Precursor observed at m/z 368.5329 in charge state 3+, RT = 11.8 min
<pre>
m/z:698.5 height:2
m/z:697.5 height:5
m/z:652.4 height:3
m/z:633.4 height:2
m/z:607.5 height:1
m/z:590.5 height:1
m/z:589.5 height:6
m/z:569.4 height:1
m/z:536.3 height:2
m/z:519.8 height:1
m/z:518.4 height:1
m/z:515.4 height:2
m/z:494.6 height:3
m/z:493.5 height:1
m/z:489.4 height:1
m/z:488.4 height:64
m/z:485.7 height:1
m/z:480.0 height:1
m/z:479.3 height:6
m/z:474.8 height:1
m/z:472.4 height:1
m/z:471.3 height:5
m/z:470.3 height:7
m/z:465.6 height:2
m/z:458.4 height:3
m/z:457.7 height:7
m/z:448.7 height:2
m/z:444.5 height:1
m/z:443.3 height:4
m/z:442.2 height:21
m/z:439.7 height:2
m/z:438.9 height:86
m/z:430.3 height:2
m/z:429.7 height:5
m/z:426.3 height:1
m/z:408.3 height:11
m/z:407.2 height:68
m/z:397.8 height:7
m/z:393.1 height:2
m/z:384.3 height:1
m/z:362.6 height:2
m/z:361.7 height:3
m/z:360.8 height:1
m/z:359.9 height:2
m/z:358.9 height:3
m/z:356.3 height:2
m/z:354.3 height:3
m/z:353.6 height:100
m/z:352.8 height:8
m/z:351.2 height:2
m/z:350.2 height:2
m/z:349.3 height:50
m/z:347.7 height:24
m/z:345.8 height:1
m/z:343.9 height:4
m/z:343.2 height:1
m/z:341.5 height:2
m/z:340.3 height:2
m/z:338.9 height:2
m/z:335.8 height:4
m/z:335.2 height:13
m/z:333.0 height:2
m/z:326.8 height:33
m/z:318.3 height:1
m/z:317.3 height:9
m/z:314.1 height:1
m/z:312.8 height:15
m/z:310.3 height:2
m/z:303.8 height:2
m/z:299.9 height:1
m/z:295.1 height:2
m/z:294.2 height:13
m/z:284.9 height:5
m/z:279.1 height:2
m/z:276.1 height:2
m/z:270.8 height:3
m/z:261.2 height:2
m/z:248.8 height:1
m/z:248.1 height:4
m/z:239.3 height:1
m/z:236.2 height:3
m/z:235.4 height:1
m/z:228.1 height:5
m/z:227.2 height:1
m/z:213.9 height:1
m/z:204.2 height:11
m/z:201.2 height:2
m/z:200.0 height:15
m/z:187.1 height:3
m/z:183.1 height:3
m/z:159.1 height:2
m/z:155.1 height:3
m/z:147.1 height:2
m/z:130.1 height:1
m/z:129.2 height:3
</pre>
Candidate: [+57.0215]-AVRSPEPYK
Reliability: 80%
Measured neutral mass: 1102.577 Da
Peak identities: {"438.9": "y7^2", "407.2": "y3", "488.4": "y8^2", "349.3": "b6^2", "200.0": "a2", "408.3": "y3 13C", "204.2": "y3^2", "317.3": "y5^2", "228.1": "b2", "697.5": "b6", "633.4": "y5", "356.3": "a3", "536.3": "y4", "147.1": "y1", "698.5": "b6 13C"}

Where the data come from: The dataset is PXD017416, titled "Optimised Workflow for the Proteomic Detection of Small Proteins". The origin of the sample is Bacillus subtilis subsp. subtilis str. 168. Recorded for this sample: strain: 168 trp+; material: cells (intracellular proteins); extract: Lys-C digest; method: LTQ Orbitrap Elite, CID. Fragmentation = CID. Low-resolution MS/MS; allow 0.5 m/z on fragment masses.